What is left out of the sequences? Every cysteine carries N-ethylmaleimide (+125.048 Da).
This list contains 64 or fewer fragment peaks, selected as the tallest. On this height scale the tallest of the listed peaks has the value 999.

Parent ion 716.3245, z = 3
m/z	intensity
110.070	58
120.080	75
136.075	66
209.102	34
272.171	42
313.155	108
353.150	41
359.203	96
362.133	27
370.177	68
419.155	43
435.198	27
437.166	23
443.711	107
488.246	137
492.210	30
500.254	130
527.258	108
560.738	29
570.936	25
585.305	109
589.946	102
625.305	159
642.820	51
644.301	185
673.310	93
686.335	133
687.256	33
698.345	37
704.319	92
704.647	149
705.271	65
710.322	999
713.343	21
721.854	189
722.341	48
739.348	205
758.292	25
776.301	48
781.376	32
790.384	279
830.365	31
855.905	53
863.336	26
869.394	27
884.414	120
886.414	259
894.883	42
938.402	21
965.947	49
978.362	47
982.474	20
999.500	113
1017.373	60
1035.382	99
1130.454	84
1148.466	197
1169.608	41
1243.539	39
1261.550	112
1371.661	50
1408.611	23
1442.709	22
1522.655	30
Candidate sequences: {"ESYGMHASN[Deamidated]GILFNHESPR": "99%"}
Modifications: deamidation on N9
Theoretical neutral mass: 2145.9538 Da
Mass error: -1.0 ppm
Share of listed intensity explained: 90%
Cleavages seen: 17 of 18
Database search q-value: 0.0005
Ions assigned:
imm(H): 110.070
imm(F): 120.080
imm(Y): 136.075
int. HA: 209.102
y2: 272.171
y5^2: 313.155
y3: 359.203
b3-18: 362.133
y6^2: 370.177
b4-18: 419.155
y7-17^2: 435.198
b4: 437.166
y7^2: 443.711
y4: 488.246
y8^2: 500.254
y10^2: 585.305
y16^3: 589.946
y5: 625.305
y11^2: 642.820
y17^3: 644.301
y18^3: 673.310
y12^2: 686.335
b6-18: 687.256
b6: 705.271
parent-18^3: 710.322
y13-17^2: 713.343
y13^2: 721.854
y6: 739.348
b7-18: 758.292
b7: 776.301
y14-18^2: 781.376
y14^2: 790.384
b15^2: 830.365
y15^2: 855.905
b8: 863.336
y7-17: 869.394
y16^2: 884.414
y7: 886.414
b16^2: 894.883
b17^2: 938.402
y17^2: 965.947
b9: 978.362
y8-17: 982.474
y8: 999.500
b10-18: 1017.373
b10: 1035.382
b11-18: 1130.454
b11: 1148.466
y10: 1169.608
b12-18: 1243.539
b12: 1261.550
y12: 1371.661
b13: 1408.611
y13: 1442.709
b14: 1522.655

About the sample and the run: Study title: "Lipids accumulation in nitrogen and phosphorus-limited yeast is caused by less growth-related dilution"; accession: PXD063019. Species in the dataset: Yarrowia lipolytica and Rhodotorula toruloides. Proteolysis was carried out with trypsin. Fragmentation technique: HCD.